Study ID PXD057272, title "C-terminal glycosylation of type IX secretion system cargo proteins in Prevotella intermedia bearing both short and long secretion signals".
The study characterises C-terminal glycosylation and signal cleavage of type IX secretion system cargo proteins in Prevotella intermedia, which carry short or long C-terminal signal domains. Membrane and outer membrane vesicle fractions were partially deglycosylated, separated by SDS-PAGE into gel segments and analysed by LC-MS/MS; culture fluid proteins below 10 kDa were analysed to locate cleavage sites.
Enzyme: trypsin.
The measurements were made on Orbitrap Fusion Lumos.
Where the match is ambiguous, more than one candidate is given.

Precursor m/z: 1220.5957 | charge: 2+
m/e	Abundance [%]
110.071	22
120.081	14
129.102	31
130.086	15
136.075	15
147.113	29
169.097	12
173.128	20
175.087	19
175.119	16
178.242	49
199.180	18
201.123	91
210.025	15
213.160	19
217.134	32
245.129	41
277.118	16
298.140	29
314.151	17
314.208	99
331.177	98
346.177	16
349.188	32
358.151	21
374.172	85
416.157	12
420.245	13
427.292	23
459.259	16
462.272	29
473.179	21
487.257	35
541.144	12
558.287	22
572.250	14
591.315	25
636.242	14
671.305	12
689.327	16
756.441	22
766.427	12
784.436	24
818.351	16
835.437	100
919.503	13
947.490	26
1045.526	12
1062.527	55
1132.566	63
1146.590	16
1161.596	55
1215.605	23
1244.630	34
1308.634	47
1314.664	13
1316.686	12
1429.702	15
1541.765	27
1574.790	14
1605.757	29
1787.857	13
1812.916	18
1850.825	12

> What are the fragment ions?
imm. H (110.07); imm. F (120.08); y1-18 (129.10); y1-17 (130.09); imm. Y (136.08); y1 (147.11); internal-PA (169.10); a2 (173.13); b2 (201.12); internal-VL (213.16); internal-PF-28 (217.13); internal-PF (245.13); internal-FE (277.12); internal-PAE (298.14); b3 (314.21); y2-18 (331.18); y2 (349.19); internal-YGH (358.15); internal-EPF (374.17); internal-HYD (416.16); b4 (427.29); y3 (462.27); internal-GHYD (473.18); internal-PFEL (487.26); y4 (591.32); internal-PAEPFE (671.31); internal-PFELW[Oxidation] (689.33); a7 (756.44); b7-18 (766.43); b7 (784.44); y6 (835.44); a8 (919.50); b8 (947.49); b9 (1062.53); y9 (1132.57); b10 (1161.60); y10-64 (1215.61); b11-64 (1244.63); b11 (1308.63); y12-64 (1429.70); b14-64 (1541.77); b14 (1605.76)

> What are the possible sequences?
{"TVLIYGHYDVM[Oxidation]PAEPFELW[Oxidation]K": "90%"}

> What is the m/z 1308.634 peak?
The ion b11 gives the peak at m/z 1308.634; it corresponds to the first 11 residues (TVLIYGHYDVM), charge 1+.

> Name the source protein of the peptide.
Peptidase M20 (CTI16_11100, A0A0T7APY7), residues 79 to 98; number of other genes with the same peptide: 6.

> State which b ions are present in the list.
b2, b3, b4, b7, b8, b9, b10, b11 and b14.